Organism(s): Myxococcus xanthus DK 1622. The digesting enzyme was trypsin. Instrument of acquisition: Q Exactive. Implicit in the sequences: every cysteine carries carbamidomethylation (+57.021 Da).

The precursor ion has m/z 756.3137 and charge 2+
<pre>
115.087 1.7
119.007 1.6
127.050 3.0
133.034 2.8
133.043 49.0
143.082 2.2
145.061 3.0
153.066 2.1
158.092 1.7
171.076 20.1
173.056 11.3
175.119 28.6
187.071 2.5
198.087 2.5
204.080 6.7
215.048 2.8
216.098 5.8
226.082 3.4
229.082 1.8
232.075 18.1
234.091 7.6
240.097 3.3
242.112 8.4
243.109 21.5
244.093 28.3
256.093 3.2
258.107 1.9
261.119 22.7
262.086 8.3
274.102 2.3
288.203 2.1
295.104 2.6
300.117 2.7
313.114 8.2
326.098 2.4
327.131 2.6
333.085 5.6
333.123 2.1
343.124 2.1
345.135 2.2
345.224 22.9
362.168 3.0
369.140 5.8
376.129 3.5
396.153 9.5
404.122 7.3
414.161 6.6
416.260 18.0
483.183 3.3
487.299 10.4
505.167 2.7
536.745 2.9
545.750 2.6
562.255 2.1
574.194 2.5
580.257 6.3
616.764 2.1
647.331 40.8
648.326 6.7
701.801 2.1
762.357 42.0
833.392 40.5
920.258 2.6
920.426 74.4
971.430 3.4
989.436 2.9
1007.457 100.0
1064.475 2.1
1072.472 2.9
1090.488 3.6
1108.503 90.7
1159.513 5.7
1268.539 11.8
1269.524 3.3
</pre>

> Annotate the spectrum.
175.119 (y1+ +R) | 288.203 (y2+ +L) | 345.224 (y3+ +G) | 416.260 (y4+ +A) | 487.299 (y5+ +A) | 647.331 (y6+ +C) | 762.357 (y7+ +D) | 833.392 (y8+ +A) | 920.426 (y9+ +S) | 1007.457 (y10+ +S) | 1108.503 (y11+ +T) | 1268.539 (y12+ +C) | 173.056 (b2+ +GD) | 244.093 (b3+ +A) | 404.122 (b4+ +C) | 505.167 (b5+ +T) | 158.092 (y1-NH3+) | 989.436 (y10-H2O+) | 1090.488 (y11-H2O+) | 545.750 (y11-H2O++) | 226.082 (b3-H2O+) | 574.194 (b6-H2O+) | 145.061 (a2+) | 216.098 (a3+) | 376.129 (a4+) | 115.087 (int AA-CO) | 143.082 (int AA) | 187.071 (int DA) | 204.080 (int AC-CO) | 232.075 (int AC) | 234.091 (int CT-CO) | 256.093 (int SAD-H2O) | 262.086 (int CT) | 274.102 (int SAD) | 333.123 (int ACT) | 133.043 (Imm-C(cam))

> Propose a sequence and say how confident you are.
1) GDACTSSADCAAGLR, 0.99